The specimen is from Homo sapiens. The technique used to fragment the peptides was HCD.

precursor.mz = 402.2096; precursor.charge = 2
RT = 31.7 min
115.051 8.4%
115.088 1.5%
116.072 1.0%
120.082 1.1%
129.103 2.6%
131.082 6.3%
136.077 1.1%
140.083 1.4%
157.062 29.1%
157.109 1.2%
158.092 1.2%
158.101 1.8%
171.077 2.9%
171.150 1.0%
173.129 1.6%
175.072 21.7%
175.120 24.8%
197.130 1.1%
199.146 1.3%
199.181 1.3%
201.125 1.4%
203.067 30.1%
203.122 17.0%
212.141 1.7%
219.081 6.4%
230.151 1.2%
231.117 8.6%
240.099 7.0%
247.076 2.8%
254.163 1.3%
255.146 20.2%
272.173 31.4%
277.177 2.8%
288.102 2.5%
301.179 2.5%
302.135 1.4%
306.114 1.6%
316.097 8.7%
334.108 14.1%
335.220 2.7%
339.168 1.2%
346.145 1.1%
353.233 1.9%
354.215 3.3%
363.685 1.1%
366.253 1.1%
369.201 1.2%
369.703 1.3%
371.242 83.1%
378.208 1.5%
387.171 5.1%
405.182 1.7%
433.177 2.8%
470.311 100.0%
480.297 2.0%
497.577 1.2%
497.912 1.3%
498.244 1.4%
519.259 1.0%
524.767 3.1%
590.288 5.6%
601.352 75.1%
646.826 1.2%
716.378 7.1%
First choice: SDMVVPR
Probability: 0.99
PTMs: none | Calculated mass: 802.4007 Da | Precursor error: +4.9 ppm | Backbone bonds with an ion: 6 of 6 | Order not fixed by the main ion series: none
Matched peaks: 157.109 (y1-H2O) | 158.092 (y1-NH3) | 171.150 (internal VV-CO) | 175.072 (a2) | 175.120 (y1) | 197.130 (internal VP) | 199.146 (internal VV) | 203.067 (b2) | 203.122 (internal MV-CO) | 219.081 (internal DM-CO) | 231.117 (internal MV) | 247.076 (internal DM) | 254.163 (y2-H2O) | 255.146 (y2-NH3) | 272.173 (y2) | 301.179 (y5++) | 306.114 (a3) | 316.097 (b3-H2O) | 334.108 (b3) | 346.145 (internal DMV) | 353.233 (y3-H2O) | 354.215 (y3-NH3) | 371.242 (y3) | 405.182 (a4) | 433.177 (b4) | 470.311 (y4) | 601.352 (y5) | 716.378 (y6)